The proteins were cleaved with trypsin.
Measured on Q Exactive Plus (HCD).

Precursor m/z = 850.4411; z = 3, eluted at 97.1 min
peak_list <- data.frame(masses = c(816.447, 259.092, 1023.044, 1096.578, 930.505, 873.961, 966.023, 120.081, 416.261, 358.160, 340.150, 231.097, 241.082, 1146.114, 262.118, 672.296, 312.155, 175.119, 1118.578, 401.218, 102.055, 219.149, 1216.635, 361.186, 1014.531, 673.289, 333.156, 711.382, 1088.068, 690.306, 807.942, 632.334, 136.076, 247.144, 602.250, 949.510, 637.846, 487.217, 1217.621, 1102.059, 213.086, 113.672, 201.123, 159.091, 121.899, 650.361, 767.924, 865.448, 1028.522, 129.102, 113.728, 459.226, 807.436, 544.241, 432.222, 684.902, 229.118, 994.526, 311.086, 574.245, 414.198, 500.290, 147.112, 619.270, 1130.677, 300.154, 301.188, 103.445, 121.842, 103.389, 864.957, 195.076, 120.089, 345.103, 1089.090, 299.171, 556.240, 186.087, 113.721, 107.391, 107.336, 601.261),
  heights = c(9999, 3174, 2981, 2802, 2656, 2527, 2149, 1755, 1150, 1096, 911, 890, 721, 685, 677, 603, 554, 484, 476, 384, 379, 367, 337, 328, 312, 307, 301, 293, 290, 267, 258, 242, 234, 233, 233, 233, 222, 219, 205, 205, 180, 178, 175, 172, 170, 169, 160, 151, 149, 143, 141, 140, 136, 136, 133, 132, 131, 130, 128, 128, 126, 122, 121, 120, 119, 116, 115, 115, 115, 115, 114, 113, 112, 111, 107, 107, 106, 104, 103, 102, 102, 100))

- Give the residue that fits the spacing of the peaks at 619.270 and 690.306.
  The gap amounts to 71.036; the matching residue is alanine (A) at residue mass 71.037.

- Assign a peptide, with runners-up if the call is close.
  EEVFNAIDPLFRPFLETDLQR - 0.99

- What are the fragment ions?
  102.06: a1
120.08: imm. F
175.12: y1
186.09: int NA
201.12: int EV-CO
213.09: int DP
219.15: int VF-CO
229.12: int EV
231.10: a2
241.08: b2-H2O
247.14: int VF
259.09: b2
262.12: int FN
299.17: int NAI
300.15: int AID
333.16: int FNA
340.15: b3-H2O
358.16: b3
361.19: int VFN
414.20: int NAID
416.26: y3
432.22: int VFNA
487.22: b4-H2O
601.26: b5-H2O
602.25: b5-NH3
619.27: b5
632.33: y5
637.85: y10++
672.30: b6-H2O
673.29: b6-NH3
690.31: b6
711.38: y11++
767.92: y12++
807.44: y13-H2O++
807.94: y13-NH3++
816.45: y13++
864.96: y14-H2O++
865.45: y14-NH3++
873.96: y14++
930.51: y15++
966.02: y16++
1014.53: y17-NH3++
1023.04: y17++
1088.07: y18-NH3++
1096.58: y18++
1118.58: y9
1146.11: y19++

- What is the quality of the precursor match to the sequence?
  m/z (calc) = 850.4393; error = +2.1 ppm.

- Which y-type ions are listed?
  y1, y3, y5, y9, y10, y11, y12, y13, y14, y15, y16, y17, y18 and y19.

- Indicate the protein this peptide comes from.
  UMP-CMP kinase (AXG93_2265s1060, A0A176WCD6), residues 283 to 303.